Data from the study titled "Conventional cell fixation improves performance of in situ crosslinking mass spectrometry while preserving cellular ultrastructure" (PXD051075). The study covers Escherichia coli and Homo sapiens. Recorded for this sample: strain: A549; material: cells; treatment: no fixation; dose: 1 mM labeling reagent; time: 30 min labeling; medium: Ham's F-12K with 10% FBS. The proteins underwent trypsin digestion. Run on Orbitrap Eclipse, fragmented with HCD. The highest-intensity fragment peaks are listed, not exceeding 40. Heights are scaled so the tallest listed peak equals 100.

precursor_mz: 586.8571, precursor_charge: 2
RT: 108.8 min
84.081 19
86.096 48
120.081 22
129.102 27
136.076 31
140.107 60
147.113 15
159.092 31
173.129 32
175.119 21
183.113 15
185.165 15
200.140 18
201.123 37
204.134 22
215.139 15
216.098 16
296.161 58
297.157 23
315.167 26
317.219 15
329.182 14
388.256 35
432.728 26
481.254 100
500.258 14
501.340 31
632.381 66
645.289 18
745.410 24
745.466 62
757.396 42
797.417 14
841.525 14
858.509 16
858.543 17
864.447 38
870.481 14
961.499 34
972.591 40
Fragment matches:
y1 147.113
y2 204.134
y3 388.256
y4 501.340
y5 632.381
y6 745.466
y7 858.543
y8 972.591
b2 201.123
b3 315.167
y1-H2O 129.102
y7-NH3 841.525
b2-H2O 183.113
b3-H2O 297.157
a2 173.129
internal TN 216.098
internal TNL 329.182
imm. K-NH3 84.081
imm. L/I 86.096
Top candidate: VTNLLMLK[+56.0262]GK (0.85)
Formula: C53H97N13O14S | Theoretical neutral mass: 1171.6999 Da | Precursor mass error: -0.2 ppm | Backbone bonds with an ion: 8 of 9 | Neutral mass: 1171.700 Da | Order not fixed by the main ion series: V1-T2